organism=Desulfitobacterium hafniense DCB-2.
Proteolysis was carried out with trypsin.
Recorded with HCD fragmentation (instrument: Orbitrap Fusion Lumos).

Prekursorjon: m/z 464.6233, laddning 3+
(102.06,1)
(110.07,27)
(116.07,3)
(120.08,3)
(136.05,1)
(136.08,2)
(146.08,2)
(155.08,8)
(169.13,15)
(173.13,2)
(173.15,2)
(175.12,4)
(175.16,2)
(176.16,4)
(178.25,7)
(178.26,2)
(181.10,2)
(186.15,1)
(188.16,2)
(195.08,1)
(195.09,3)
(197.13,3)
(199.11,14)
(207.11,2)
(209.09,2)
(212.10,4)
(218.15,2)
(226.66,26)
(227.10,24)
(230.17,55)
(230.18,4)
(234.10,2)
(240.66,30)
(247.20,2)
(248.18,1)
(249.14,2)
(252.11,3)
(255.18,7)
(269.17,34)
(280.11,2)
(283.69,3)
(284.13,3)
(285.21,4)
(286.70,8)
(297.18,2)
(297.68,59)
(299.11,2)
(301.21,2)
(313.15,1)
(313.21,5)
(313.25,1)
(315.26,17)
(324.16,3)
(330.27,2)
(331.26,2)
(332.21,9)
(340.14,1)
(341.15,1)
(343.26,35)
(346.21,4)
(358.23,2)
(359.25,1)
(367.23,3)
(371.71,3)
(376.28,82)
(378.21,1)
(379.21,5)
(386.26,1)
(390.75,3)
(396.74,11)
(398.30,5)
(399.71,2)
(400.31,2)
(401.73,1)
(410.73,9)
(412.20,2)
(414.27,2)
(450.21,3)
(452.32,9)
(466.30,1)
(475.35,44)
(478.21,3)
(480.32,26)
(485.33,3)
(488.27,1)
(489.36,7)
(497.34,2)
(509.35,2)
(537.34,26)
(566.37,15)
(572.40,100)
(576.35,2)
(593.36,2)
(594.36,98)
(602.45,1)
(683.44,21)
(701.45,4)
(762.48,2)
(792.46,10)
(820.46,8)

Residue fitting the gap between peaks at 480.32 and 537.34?
The two peaks differ by 57.02; this matches glycine (G), residue mass 57.02.

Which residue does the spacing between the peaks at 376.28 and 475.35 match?
Observed 99.07, residue mass 99.07, matched to valine (V).

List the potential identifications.
1. [+229.1629]-LHGGPQ[+0.9840]PVK[+229.1629], probability 0.99

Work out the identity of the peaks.
imm(H)	110.07
internal-GP	155.08
internal-PV-28	169.13
internal-HG	195.09
internal-PV	197.13
internal-PQ[+0.9840]-28	199.11
internal-GGP	212.10
internal-PQ[+0.9840]	227.10
tag ion	230.17
b2^2+	240.66
internal-HGG	252.11
b3^2+	269.17
internal-GPQ[+0.9840]	284.13
y3^2+	286.70
b4^2+	297.68
a1	315.26
internal-PQ[+0.9840]P	324.16
internal-GGPQ[+0.9840]	341.15
b1	343.26
b5^2+	346.21
y1-17	359.25
y1	376.28
b6-18^2+	401.73
b6^2+	410.73
a2	452.32
y2	475.35
b2	480.32
a3	509.35
b3	537.34
a4	566.37
y3	572.40
b4-18	576.35
b4	594.36
y4-18	683.44
y4	701.45
a6	792.46
b6	820.46

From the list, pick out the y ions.
y1, y2, y3 and y4.